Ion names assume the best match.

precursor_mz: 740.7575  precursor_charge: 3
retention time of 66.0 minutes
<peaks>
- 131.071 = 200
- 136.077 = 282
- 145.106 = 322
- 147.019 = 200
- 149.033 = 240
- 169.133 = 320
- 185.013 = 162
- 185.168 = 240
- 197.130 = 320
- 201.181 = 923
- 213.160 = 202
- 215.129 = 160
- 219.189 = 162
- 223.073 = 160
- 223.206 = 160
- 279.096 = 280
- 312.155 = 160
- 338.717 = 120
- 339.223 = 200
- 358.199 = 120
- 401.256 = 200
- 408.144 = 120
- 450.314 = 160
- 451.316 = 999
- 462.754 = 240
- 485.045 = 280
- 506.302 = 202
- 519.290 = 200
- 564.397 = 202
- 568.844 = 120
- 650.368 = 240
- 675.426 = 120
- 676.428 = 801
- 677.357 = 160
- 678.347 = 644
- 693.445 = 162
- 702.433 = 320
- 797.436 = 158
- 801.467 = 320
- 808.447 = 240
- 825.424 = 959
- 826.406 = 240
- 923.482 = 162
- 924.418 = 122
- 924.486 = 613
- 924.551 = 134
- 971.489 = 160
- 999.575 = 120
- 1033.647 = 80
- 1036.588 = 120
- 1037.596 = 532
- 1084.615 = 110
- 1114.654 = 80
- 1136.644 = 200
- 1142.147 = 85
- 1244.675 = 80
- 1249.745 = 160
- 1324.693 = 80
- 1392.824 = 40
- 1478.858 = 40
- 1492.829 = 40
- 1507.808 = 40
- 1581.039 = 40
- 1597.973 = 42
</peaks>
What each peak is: 451.316 y1 +K(itraq8); 564.397 y2 +I; 693.445 y3 +E; 1084.615 y6 +LYD; 678.347 b5; 825.424 b6 +F; 924.486 b7 +V; 1037.596 b8 +L; 1136.644 b9 +V; 1249.745 b10 +L; 675.426 y3-H2O; 676.428 y3-NH3; 338.717 y3-NH3 2+; 136.077 immonium Y
Best candidate: (itraq8)-GMGGAFVLVLYDEIK(itraq8)
Est. probability: 60%
Competing matches: (itraq8)-GMGGAFVLVLYDELK(itraq8) (confidence 35%)
The sequence fits with Ile and with Leu.

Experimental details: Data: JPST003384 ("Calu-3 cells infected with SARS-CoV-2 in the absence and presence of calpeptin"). The sample material stems from Homo sapiens. Conditions of this sample: strain: Calu-3; material: cells. enzyme=trypsin. Data acquired on TripleTOF 5600.